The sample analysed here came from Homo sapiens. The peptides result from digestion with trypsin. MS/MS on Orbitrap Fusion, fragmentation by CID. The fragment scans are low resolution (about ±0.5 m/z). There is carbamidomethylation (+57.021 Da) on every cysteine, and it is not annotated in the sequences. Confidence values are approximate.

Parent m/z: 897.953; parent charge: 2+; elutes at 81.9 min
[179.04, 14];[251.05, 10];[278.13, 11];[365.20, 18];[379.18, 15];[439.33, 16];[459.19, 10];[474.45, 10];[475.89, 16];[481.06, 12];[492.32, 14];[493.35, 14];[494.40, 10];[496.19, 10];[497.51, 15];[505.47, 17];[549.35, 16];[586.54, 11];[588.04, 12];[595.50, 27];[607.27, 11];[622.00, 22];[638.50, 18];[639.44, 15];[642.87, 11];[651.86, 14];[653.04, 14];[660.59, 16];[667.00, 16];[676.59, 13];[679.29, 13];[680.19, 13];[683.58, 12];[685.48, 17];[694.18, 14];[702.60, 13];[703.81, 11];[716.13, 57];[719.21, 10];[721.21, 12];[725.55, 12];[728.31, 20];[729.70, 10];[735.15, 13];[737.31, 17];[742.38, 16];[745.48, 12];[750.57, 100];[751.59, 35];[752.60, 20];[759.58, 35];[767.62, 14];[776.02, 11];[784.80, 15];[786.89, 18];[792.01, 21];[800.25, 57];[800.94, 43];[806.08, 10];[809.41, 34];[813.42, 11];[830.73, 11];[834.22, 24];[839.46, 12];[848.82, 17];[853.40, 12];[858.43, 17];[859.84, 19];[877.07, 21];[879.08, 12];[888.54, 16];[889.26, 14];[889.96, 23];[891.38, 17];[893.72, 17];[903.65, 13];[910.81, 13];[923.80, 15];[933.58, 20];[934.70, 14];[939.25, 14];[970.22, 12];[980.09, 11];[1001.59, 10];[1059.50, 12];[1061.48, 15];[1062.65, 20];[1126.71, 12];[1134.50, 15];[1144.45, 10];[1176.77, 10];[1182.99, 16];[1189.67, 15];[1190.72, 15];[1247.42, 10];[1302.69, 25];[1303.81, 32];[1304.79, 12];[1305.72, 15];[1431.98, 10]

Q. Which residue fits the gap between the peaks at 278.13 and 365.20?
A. Measured gap 87.07 versus residue mass 87.03: a match to serine (S).

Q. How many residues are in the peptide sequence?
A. It contains 16 residues.

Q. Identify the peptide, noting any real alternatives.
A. IHQIGPGMVQQIQSVC (0.99)

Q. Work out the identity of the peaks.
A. [(179.04, "y1"), (278.13, "y2"), (365.20, "y3"), (1303.81, "y12"), (251.05, "b2"), (379.18, "b3"), (492.32, "b4"), (549.35, "b5"), (933.58, "b9"), (1189.67, "b11"), (1302.69, "b12"), (716.13, "b13^2"), (759.58, "b14^2"), (809.41, "b15^2"), (685.48, "b7-18"), (750.57, "b14-18^2"), (889.26, "precursor-18^2"), (934.70, "b9 13C"), (1304.79, "y12 13C")]

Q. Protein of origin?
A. DnaJ homolog subfamily A member 1 (DNAJA1, P31689), residues 162 to 177.

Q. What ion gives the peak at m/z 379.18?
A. That peak, m/z 379.18, is b3: the first 3 residues (IHQ), charge 1+.

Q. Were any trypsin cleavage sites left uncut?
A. Zero missed sites.

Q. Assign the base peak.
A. The ion b14-18^2 gives the peak at m/z 750.57; it corresponds to the first 14 residues (IHQIGPGMVQQIQS), charge 2+ after loss of water.